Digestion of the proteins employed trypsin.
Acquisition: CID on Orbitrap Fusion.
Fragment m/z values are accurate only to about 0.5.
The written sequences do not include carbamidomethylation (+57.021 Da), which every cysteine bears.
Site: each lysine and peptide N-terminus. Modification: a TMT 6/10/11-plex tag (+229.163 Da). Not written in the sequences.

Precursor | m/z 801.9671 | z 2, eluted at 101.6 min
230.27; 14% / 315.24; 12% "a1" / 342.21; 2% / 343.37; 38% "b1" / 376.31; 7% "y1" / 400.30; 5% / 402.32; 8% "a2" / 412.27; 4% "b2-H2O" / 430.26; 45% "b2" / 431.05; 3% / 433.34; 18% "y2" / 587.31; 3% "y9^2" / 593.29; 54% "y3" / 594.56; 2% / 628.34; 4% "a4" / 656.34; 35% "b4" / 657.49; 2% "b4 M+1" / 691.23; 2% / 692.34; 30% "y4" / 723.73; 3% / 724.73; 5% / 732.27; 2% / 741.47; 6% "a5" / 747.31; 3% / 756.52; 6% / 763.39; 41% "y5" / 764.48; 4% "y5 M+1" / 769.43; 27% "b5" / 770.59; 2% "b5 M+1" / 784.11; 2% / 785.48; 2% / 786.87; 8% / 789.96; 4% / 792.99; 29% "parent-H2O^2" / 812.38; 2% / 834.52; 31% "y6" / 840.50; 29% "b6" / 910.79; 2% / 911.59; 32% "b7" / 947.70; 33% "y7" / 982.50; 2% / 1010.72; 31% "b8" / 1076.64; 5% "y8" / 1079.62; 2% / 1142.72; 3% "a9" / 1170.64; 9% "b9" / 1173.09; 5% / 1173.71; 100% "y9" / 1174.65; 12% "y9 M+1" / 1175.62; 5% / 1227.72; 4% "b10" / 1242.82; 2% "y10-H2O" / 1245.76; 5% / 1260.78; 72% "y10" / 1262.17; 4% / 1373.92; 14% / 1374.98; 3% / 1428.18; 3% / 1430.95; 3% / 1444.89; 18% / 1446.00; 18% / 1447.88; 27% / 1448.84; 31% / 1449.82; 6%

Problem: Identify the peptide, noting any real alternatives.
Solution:
1. LSPELAAVCGK [99%]

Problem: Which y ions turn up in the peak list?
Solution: y1, y2, y3, y4, y5, y6, y7, y8, y9 and y10.

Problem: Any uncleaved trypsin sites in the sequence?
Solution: No site was missed.